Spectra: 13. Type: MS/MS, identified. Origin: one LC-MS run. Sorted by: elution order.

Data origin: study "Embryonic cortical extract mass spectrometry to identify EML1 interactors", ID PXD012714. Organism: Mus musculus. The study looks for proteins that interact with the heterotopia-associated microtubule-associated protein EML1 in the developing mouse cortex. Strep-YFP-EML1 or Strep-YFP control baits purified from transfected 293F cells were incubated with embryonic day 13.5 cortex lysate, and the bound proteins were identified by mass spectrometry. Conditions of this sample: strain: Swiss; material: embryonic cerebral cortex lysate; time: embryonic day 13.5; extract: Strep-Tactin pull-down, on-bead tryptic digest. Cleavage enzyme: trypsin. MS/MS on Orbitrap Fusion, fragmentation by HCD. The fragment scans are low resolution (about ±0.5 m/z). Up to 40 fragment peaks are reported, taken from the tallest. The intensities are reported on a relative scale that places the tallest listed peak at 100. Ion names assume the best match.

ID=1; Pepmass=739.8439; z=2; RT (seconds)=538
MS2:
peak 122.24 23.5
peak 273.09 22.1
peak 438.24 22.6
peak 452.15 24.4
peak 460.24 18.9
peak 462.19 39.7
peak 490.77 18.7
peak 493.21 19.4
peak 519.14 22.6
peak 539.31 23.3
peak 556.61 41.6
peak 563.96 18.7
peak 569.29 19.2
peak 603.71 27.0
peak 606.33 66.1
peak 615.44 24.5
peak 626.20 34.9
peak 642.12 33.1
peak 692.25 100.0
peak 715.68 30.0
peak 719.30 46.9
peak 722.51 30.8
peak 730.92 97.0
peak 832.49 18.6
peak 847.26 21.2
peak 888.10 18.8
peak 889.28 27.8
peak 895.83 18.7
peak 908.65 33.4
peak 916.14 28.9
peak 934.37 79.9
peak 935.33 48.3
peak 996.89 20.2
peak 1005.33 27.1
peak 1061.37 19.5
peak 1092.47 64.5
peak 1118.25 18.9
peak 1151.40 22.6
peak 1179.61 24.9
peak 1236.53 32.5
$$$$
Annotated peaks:
- 519.14: y5
- 606.33: y6
- 719.30: y7
- 847.26: y8
- 934.37: y9
- 1005.33: y10
- 1092.47: y11
- 1179.61: y12
- 1236.53: y13
- 730.92: parent-H2O 2+
- 935.33: y9 iso1
Plausible peptides: {"QNGSSASQISSAEGR": 0.99}

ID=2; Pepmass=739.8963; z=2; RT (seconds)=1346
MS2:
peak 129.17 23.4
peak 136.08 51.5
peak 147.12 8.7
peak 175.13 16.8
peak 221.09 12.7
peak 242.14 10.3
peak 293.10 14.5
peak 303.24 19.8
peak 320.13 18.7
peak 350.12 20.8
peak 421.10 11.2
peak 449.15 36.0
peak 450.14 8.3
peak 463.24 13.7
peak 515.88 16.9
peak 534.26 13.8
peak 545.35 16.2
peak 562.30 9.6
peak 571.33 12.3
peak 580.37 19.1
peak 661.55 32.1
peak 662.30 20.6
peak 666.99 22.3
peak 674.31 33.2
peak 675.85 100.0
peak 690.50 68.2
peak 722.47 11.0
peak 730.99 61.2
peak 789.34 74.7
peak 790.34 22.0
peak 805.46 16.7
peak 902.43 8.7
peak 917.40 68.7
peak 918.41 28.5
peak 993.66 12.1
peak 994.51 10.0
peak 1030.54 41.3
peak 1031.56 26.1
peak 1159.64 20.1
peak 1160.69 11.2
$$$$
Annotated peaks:
- 147.12: y1
- 303.24: y2
- 545.35: y4
- 674.31: y5
- 789.34: y6
- 917.40: y7
- 1030.54: y8
- 515.88: y8 2+
- 1159.64: y9
- 320.13: b3
- 449.15: b4
- 562.30: b5
- 805.46: b7
- 666.99: b11 2+
- 571.33: y9-H2O 2+
- 421.10: a4
- 534.26: a5
- 129.17: a2 or y1-H2O
- 690.50: y11 2+ or b6
- 730.99: parent-H2O 2+
- 136.08: Imm-Y
- 450.14: b4 iso1
- 790.34: y6 iso1
- 918.41: y7 iso1
- 1031.56: y8 iso1
- 1160.69: y9 iso1
Plausible peptides: {"VGYELKDEIERK": 0.99}

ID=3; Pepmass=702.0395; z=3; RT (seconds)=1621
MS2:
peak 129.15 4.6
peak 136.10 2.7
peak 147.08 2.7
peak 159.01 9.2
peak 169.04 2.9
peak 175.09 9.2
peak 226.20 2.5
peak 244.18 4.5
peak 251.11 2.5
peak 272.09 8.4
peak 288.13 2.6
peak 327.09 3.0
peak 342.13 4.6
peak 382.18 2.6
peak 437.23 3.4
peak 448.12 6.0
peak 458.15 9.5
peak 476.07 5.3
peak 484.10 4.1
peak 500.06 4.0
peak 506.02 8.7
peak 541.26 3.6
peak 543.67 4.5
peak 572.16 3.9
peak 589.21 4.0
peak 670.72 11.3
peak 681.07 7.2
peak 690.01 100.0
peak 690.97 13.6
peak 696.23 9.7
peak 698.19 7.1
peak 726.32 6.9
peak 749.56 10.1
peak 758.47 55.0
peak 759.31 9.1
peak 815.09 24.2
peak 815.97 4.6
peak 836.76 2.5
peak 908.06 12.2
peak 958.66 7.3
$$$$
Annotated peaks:
- 175.09: y1
- 690.01: y13 2+
- 758.47: y14 2+
- 506.02: y14 3+
- 815.09: y15 2+
- 908.06: y16 2+
- 958.66: y17 2+
- 476.07: b4
- 589.21: b5
- 726.32: b6
- 749.56: y14-H2O 2+
- 272.09: b3-H2O
- 458.15: b4-H2O
- 696.23: parent-H2O 3+
- 159.01: Imm-W
Plausible peptides: {"STTWLHPVTGEAVVTGHRR": 0.99}

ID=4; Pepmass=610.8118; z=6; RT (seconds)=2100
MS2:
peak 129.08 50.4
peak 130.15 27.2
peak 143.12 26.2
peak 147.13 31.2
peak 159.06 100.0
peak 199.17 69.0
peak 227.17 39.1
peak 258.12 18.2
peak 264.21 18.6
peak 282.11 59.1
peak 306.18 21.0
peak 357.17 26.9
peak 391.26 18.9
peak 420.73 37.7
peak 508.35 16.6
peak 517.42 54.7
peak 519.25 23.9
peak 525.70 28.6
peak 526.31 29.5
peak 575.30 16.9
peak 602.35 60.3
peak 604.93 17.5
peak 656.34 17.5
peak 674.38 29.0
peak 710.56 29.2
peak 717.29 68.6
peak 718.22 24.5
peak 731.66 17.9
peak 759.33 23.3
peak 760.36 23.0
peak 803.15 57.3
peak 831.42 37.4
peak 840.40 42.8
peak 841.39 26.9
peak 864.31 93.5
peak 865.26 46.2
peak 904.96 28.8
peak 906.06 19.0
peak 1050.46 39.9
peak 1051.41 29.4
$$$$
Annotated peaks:
- 147.13: y1
- 519.25: y5
- 656.34: y6
- 840.40: y8
- 420.73: y8 2+
- 904.96: y16 2+
- 258.12: b3
- 129.08: y1-H2O
- 841.39: y8 iso1
Plausible peptides: {"LSGHPEFEAGNVHTDFIPQHHKDLLPSHSTIAK": 0.90}

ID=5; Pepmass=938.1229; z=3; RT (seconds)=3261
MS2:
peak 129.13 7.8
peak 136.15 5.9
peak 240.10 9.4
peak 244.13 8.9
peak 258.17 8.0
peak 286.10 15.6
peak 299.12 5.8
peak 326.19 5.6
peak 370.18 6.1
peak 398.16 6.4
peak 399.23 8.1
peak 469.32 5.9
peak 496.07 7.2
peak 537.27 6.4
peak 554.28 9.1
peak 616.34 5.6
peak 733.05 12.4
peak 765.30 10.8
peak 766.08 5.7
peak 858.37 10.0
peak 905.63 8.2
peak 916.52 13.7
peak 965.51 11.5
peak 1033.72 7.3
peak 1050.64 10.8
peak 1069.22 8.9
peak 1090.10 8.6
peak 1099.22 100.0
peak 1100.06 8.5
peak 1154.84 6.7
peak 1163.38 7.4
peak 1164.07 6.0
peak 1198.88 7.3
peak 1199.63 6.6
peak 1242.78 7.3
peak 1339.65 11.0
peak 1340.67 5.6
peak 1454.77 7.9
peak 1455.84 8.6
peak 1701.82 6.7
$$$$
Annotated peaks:
- 326.19: y3
- 554.28: y5
- 1339.65: y13
- 1701.82: y17
- 1050.64: y21 2+
- 1099.22: y22 2+
- 733.05: y22 3+
- 1163.38: y23 2+
- 258.17: b3
- 244.13: b6 2+
- 616.34: b7
- 765.30: y15-H2O 2+
- 1090.10: y22-H2O 2+
- 240.10: b3-H2O
- 398.16: b5-H2O
- 399.23: b5-NH3
- 469.32: b6-H2O
- 1455.84: b16-H2O
- 905.63: b20-H2O 2+
- 1340.67: y13 iso1
Plausible peptides: {"VSAASAEPPSTLPGAHPGLSESTNPMGHL": 0.90}

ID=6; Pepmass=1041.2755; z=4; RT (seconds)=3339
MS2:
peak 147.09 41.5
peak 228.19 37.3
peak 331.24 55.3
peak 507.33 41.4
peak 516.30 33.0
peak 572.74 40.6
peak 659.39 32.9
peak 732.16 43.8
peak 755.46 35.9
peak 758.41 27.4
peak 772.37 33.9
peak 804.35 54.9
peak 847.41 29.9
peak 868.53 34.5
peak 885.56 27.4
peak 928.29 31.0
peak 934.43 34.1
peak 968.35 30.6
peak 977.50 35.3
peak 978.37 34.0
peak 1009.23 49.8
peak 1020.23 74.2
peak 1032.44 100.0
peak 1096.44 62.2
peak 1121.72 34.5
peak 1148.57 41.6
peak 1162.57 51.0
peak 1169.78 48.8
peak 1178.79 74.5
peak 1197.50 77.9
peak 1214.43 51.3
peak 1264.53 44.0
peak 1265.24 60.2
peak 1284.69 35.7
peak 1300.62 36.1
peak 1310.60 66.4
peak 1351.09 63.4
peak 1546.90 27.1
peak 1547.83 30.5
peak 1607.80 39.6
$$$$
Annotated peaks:
- 1121.72: y20 2+
- 1178.79: y21 2+
- 1214.43: y22 2+
- 1300.62: y24 2+
- 1351.09: y25 2+
- 1607.80: y30 2+
- 847.41: b8
- 1162.57: b11
- 732.16: b14 2+
- 868.53: b17 2+
- 1546.90: b15-NH3
- 1264.53: y23 2+ or y36 3+
- 1547.83: b15-NH3 iso1
Plausible peptides: {"RTNTSSVTTTITQATATANTANTENSPQALHNSQFLLTR": 0.90}

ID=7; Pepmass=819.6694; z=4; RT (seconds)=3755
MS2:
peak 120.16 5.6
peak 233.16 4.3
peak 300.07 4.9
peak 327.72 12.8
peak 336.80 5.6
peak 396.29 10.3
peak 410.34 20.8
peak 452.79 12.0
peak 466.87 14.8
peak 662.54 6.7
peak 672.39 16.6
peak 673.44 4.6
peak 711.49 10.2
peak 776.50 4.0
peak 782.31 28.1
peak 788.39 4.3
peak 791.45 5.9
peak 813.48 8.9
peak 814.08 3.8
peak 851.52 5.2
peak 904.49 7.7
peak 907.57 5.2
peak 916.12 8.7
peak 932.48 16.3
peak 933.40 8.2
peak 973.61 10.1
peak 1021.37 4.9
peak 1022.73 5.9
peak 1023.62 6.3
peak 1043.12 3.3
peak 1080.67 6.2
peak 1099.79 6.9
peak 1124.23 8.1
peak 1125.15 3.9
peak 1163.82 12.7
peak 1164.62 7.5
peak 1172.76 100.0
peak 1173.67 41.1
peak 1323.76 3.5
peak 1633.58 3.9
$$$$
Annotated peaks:
- 711.49: y6
- 1323.76: y11
- 662.54: y11 2+
- 916.12: y15 2+
- 973.61: y16 2+
- 1080.67: y18 2+
- 1124.23: y19 2+
- 1172.76: y20 2+
- 782.31: y20 3+
- 672.39: b6
- 336.80: b6 2+
- 410.34: b7 2+
- 932.48: b8
- 466.87: b8 2+
- 1163.82: y20-H2O 2+
- 327.72: b6-H2O 2+
- 396.29: a4
- 791.45: a7
- 904.49: a8
- 120.16: Imm-F
- 673.44: b6 iso1
- 933.40: b8 iso1
Plausible peptides: {"GRPITM(+15.99)FIPSDVDNYDDIRTELPPEKLK": 0.90}

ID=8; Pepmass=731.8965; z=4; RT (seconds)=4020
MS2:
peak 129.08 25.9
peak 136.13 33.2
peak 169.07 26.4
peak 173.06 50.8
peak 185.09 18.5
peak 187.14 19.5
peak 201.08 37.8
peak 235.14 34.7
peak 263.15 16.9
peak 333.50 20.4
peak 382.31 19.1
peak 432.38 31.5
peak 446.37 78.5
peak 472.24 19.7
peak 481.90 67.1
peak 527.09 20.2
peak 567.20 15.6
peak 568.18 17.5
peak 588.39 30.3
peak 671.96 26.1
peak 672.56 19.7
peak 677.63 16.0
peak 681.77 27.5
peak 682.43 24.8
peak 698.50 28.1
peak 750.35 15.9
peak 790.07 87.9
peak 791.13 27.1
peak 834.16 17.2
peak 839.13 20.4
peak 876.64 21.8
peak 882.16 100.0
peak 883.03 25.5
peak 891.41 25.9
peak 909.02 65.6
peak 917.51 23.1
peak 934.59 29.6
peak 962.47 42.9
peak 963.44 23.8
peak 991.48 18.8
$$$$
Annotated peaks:
- 790.07: y14 2+
- 527.09: y14 3+
- 882.16: y16 2+
- 588.39: y16 3+
- 917.51: y17 2+
- 876.64: y24 3+
- 909.02: y25 3+
- 201.08: b2
- 129.08: y1-H2O
- 173.06: a2
- 136.13: Imm-Y
Plausible peptides: {"AEPAFRPPPQAPSPVNTSTLLKDIYSK": 0.90}

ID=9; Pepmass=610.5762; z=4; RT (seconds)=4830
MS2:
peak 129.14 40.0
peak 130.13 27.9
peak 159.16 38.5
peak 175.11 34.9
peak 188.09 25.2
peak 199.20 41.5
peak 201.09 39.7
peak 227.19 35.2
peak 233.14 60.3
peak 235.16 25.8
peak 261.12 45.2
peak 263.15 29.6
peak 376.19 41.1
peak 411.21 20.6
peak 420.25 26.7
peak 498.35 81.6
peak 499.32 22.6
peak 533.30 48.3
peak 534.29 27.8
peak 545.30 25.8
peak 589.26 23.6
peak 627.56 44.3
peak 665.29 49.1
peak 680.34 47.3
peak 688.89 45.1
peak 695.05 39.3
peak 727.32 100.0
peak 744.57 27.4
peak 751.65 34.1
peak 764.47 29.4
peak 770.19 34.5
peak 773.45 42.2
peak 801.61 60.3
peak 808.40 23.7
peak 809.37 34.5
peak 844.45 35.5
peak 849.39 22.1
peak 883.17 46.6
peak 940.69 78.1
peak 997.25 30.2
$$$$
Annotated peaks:
- 175.11: y1
- 498.35: y4
- 695.05: y12 2+
- 744.57: y13 2+
- 883.17: y15 2+
- 589.26: y15 3+
- 940.69: y16 2+
- 627.56: y16 3+
- 997.25: y17 2+
- 665.29: y17 3+
- 727.32: y19 3+
- 770.19: y20 3+
- 261.12: b2
- 376.19: b3
- 844.45: y7-H2O
- 233.14: a2
- 764.47: y20-H2O 3+ or y20-NH3 3+
- 849.39: b15-NH3 2+ or b15-H2O 2+
- 499.32: y4 iso1
Plausible peptides: {"MEDALDNYVIRGVTHNIPLLR": 0.99}

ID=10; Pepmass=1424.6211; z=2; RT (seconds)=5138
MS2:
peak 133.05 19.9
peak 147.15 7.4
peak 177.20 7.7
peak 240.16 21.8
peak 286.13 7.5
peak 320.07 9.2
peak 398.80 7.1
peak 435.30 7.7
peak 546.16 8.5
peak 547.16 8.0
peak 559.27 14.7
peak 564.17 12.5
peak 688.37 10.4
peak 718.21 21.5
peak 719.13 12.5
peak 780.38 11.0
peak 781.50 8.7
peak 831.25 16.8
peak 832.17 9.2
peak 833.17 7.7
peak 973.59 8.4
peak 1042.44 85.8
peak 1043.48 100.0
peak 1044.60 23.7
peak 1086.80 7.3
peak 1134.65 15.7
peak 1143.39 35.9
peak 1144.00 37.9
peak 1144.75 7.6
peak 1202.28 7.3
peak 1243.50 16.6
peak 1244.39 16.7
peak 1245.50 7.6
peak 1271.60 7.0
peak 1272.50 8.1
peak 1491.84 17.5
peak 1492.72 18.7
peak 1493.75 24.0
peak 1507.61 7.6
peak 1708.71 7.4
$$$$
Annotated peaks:
- 147.15: y1
- 559.27: y5
- 688.37: y6
- 1042.44: y10
- 1271.60: y13
- 1143.39: y22 2+
- 564.17: b5
- 718.21: b7
- 831.25: b8
- 286.13: y2-NH3
- 546.16: b5-H2O
- 719.13: b7 iso1
- 832.17: b8 iso1
Plausible peptides: {"(+42.01)-SGFDDPGIFYSDSFGGDPGAEEGQARK": 0.90}

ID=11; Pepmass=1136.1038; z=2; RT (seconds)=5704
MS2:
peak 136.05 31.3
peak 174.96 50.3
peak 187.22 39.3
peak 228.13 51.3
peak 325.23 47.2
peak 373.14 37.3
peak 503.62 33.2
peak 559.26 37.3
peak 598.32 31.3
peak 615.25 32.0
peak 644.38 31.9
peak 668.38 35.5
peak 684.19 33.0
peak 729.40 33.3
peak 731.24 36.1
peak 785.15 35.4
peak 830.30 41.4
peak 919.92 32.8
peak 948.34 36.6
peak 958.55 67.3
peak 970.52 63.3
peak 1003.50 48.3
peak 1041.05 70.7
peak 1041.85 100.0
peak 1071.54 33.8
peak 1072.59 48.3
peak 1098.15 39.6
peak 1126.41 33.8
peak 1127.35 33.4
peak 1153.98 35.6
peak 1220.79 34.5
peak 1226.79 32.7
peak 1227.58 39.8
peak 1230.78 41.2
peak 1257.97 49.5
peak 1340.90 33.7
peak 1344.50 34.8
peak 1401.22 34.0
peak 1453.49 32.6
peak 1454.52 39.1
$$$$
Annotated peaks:
- 174.96: y1
- 373.14: y3
- 559.26: y5
- 830.30: y8
- 958.55: y9
- 1071.54: y10
- 228.13: b2
- 731.24: b6
Plausible peptides: {"VQMQEDDIQLLKSALADVVR": 0.90}

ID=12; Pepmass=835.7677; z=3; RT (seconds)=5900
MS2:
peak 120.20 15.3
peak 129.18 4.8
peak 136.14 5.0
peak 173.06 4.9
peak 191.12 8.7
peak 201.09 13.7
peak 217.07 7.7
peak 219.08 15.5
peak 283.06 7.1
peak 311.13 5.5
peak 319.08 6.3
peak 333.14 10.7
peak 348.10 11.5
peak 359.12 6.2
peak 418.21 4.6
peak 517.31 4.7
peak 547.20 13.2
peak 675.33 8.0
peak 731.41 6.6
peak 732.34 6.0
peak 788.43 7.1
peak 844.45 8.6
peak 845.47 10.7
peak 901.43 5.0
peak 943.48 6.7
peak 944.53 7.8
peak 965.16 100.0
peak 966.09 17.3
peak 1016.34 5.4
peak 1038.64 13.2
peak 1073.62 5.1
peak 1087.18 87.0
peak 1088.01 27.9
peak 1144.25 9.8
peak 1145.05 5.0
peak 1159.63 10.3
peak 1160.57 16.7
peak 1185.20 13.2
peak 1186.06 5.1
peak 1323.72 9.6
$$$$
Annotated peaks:
- 547.20: y5
- 675.33: y6
- 788.43: y7
- 901.43: y8
- 845.47: y15 2+
- 965.16: y18 2+
- 1038.64: y19 2+
- 1087.18: y20 2+
- 1144.25: y21 2+
- 219.08: b2
- 333.14: b3
- 201.09: b2-H2O
- 191.12: a2
- 120.20: Imm-F
Plausible peptides: {"FANPFPAAVRGFVDDIIQPSSTR": 0.90}

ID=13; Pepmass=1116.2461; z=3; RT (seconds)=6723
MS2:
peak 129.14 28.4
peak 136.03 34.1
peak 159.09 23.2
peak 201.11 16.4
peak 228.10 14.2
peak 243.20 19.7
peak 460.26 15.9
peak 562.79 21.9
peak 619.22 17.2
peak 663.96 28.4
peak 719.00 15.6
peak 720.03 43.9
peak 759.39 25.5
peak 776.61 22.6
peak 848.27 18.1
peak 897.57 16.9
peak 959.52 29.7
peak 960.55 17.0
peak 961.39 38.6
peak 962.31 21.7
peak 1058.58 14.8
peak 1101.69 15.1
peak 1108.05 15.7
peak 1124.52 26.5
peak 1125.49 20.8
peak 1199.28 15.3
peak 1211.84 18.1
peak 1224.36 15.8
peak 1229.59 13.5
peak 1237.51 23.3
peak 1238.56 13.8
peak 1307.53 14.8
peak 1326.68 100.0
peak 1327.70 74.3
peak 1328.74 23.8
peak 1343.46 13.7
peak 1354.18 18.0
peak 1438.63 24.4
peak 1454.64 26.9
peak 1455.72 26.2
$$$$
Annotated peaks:
- 460.26: y4
- 759.39: y7
- 1307.53: y12
- 1454.64: y13
- 776.61: y14 2+
- 1224.36: y23 2+
- 897.57: y25 3+
- 1438.63: y27 2+
- 959.52: y27 3+
- 228.10: b2
- 1229.59: b11
- 1326.68: b12
- 663.96: b12 2+
- 720.03: b13 2+
- 848.27: b16 2+
- 129.14: y1-H2O
- 1124.52: b10-H2O
- 1125.49: b10-H2O iso1
- 1327.70: b12 iso1
- 1455.72: y13 iso1
Plausible peptides: {"QVQDVSDKEISPLAAITPFDFKSASPDDVVK": 0.90}